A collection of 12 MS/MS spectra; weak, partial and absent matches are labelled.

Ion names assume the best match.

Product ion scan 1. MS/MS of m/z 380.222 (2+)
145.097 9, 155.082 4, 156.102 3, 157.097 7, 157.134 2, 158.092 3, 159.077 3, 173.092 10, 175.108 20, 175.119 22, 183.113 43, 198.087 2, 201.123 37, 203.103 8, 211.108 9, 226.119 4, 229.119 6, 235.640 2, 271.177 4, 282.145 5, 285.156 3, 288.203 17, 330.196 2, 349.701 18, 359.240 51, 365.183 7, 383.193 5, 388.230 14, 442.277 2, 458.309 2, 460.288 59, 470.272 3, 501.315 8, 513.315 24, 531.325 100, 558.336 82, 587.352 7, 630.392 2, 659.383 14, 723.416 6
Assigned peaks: 175.119 [y1 +R]; 288.203 [y2 +I]; 359.240 [y3 +A]; 460.288 [y4 +T]; 531.325 [y5 +A]; 630.392 [y6 +V]; 229.119 [b2 +EV]; 158.092 [y1-17]; 271.177 [y2-17]; 442.277 [y4-18]; 513.315 [y5-18]; 211.108 [b2-18]; 282.145 [b3-18]; 383.193 [b4-18]; 201.123 [a2]; 145.097 [internal AT-28]; 155.082 [internal AT-18]; 173.092 [internal AT]
Best candidate: EVATAIR
How sure: 0.98
Calculated monoisotopic mass: 758.4287 Da
Intensity explained: 59%
Bond coverage: 6 of 6

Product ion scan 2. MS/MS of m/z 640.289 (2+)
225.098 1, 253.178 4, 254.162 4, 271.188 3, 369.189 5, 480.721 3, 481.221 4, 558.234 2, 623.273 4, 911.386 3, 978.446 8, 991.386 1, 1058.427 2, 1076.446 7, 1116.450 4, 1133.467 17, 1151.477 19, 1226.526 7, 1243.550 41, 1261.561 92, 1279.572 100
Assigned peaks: none
Best candidate: unknown

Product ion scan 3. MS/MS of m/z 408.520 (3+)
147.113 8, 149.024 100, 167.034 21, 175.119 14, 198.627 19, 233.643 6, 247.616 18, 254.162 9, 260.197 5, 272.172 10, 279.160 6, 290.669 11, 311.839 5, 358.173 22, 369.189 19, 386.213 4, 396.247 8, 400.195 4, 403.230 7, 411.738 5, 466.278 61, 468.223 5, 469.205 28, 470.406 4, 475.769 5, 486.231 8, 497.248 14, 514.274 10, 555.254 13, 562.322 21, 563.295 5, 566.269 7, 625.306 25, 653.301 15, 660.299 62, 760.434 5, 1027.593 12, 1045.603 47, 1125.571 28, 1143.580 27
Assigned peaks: none
Best candidate: no peptide assigned

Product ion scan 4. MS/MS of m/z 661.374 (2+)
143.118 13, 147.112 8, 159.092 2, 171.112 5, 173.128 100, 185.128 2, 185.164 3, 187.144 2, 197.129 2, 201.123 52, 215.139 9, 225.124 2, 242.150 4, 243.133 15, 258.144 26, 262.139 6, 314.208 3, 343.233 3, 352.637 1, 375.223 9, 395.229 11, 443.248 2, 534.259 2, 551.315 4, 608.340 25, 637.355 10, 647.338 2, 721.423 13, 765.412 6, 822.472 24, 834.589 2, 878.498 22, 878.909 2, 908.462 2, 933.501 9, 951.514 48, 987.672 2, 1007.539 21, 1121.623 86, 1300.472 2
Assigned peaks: none
Best candidate: unknown

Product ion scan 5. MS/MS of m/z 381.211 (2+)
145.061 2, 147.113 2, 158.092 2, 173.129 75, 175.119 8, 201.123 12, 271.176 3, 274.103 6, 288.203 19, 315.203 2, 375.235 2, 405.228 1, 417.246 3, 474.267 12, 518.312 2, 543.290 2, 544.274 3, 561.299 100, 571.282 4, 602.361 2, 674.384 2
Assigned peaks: 175.119 [y1 +R]; 288.203 [y2 +L]; 417.246 [y3 +E]; 474.267 [y4 +G]; 561.299 [y5 +S]; 674.384 [y6 +L]; 201.123 [b2 +SL]; 158.092 [y1-17]; 271.176 [y2-17]; 543.290 [y5-18]; 544.274 [y5-17]; 173.129 [a2]; 145.061 [internal SG]; 274.103 [internal SGE]
Best candidate: SLSGELR
How sure: 0.95
Calculated monoisotopic mass: 760.4079 Da
Intensity explained: 94%
Bond coverage: 6 of 6

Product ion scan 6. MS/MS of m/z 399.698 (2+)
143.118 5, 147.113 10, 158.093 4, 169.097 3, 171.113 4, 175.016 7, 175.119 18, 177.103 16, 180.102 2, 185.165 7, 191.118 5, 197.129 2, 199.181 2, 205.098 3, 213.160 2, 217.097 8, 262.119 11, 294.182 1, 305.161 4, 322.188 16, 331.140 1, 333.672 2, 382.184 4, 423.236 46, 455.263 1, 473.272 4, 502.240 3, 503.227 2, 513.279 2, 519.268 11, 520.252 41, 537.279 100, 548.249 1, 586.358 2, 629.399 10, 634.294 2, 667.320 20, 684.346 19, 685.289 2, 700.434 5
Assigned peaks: 175.119 [y1 +R]; 322.188 [y2 +F]; 423.236 [y3 +T]; 537.279 [y4 +N]; 684.346 [y5 +F]; 262.119 [b3 +GGF]; 158.093 [y1-17]; 305.161 [y2-17]; 519.268 [y4-18]; 520.252 [y4-17]; 667.320 [y5-17]; 333.672 [y5-18^2]; 177.103 [internal GF-28]; 205.098 [internal GF]
Best candidate: GGFNTFR
How sure: 0.90
Calculated monoisotopic mass: 797.3820 Da
Intensity explained: 76%
Bond coverage: 5 of 6

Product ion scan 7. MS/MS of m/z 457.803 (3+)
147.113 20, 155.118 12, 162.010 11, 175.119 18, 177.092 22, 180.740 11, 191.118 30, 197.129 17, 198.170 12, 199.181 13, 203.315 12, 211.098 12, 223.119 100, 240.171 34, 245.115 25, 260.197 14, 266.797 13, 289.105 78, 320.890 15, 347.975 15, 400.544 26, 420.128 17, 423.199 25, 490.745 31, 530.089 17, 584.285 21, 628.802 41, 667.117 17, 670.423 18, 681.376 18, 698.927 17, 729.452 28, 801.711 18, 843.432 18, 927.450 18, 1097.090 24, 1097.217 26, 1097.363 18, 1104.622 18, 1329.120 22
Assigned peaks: none
Best candidate: no reliable match

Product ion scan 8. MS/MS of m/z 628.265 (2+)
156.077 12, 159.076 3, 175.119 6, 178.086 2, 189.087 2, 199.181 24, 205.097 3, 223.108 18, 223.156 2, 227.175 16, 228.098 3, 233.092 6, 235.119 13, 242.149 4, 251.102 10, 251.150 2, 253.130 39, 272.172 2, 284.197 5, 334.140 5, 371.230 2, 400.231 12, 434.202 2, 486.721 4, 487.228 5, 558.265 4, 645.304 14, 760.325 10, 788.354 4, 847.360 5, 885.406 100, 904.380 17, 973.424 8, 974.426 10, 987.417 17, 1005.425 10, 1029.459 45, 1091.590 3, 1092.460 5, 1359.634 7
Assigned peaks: none
Best candidate: no reliable match

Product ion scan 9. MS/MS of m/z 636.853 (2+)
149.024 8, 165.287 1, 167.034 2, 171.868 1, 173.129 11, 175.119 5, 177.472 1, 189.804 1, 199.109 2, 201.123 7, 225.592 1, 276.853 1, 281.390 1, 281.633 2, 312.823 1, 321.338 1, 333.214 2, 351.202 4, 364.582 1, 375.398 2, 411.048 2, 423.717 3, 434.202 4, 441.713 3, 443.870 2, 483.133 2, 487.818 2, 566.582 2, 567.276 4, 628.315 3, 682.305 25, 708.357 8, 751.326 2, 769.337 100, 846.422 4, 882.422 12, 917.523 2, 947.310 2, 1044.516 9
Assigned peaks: none
Best candidate: no reliable match

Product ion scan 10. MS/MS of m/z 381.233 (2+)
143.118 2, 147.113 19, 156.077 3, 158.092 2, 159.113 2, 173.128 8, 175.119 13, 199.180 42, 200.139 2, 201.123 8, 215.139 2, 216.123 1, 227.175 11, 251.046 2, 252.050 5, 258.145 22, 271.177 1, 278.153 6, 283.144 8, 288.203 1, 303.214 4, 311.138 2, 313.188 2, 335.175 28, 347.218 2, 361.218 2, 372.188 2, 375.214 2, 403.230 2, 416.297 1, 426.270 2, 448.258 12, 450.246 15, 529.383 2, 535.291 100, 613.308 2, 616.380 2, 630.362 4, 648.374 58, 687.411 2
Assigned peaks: 147.113 [y1 +K]; 278.153 [y2 +M]; 335.175 [y3 +G]; 448.258 [y4 +L]; 535.291 [y5 +S]; 648.374 [y6 +L]; 227.175 [b2 +LL]; 630.362 [y6-18]; 199.180 [a2]; 173.128 [internal LS-28]; 201.123 [internal LS]; 258.145 [internal SLG]
Best candidate: LLSLGMK
How sure: 0.50
Could also be: ILSLGMK [0.50]
These differ only by I and L, which have the same mass.

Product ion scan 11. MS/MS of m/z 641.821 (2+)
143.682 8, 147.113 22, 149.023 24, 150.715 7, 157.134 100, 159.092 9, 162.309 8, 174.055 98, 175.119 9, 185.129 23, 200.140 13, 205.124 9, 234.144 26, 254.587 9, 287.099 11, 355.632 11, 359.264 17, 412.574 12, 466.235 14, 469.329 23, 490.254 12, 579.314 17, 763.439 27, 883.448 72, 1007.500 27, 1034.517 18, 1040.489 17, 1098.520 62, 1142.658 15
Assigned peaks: none
Best candidate: not identified

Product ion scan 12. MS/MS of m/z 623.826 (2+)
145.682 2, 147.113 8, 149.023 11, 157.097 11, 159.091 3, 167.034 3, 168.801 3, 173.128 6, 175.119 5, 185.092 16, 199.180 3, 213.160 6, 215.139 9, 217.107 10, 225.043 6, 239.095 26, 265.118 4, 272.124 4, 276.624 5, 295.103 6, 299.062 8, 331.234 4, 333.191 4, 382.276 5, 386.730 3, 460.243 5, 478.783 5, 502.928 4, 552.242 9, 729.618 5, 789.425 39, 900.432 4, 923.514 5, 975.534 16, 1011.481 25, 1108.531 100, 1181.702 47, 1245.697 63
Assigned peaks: 147.113 [y1 +K]; 333.191 [y2 +W]; 789.425 [y7]; 975.534 [y9 +SV]; 185.092 [b2 +SP]; 272.124 [b3 +S]; 157.097 [a2]; 159.091 [W immonium]
Best candidate: SPSSVTGNALWK
How sure: 0.75
Could also be: anything else [0.25]

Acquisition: organism=Mus musculus. Enzyme used for proteolysis: trypsin. What were the spectra measured on? Q Exactive HF. Note that fragments of known charge are reported as if singly charged.